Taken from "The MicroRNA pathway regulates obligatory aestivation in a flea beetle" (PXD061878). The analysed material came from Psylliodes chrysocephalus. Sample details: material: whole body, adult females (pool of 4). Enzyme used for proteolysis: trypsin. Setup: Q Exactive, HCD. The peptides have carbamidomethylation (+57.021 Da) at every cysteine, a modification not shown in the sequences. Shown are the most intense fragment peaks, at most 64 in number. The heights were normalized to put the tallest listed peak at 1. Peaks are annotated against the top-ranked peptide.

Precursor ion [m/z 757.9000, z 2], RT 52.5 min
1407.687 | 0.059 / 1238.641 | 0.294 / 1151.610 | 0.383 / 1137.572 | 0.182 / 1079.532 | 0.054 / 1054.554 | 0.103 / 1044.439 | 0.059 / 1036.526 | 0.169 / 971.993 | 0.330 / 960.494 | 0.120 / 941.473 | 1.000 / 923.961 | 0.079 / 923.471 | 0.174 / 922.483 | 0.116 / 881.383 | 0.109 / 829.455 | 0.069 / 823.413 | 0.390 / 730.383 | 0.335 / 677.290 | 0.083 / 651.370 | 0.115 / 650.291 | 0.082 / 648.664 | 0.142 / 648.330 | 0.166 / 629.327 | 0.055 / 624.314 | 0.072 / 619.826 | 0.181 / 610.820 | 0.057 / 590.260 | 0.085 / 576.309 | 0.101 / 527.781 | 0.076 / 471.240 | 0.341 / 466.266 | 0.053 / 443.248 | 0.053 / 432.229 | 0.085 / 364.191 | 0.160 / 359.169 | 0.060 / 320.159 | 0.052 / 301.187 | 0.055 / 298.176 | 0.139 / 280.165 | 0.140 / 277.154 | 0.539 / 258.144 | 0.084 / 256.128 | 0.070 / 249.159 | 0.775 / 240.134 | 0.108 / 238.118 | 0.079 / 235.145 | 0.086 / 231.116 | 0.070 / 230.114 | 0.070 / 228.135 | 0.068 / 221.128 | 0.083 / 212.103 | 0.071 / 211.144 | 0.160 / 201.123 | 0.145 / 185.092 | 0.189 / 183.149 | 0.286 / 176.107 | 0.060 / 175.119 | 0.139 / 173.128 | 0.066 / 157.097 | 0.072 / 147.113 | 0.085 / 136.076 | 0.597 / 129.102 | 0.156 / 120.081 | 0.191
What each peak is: F immonium 120.081, y1-H2O 129.102, Y immonium 136.076, y1 147.113, internal SP-CO 157.097, internal PL-CO 183.149, internal SP 185.092, y2-NH3 201.123, internal PL 211.144, internal PN 212.103, a2 249.159, b2 277.154, internal LSP-H2O 280.165, internal LSP 298.176, internal TFA 320.159, b3 364.191, y4 466.266, y8 2+ 471.240, y9 2+ 527.781, y10 2+ 576.309, y11-H2O 2+ 610.820, y11 2+ 619.826, y5 629.327, y6 730.383, y8-H2O 923.471, y8 941.473, y9 1054.554, y10 1151.610, y11 1238.641
Best hit: YLSPLPNTYTFAK
Confidence: 99%
Not ruled out: none found
Modified residues: none
Share of listed intensity explained: 65%
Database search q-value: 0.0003
Source protein: Fatty acyl-CoA reductase (PSYICH_LOCUS365, A0A9P0CFZ8)
Location: 195-207
Order taken from the database: Y1-L2, P6-N7, T10-A12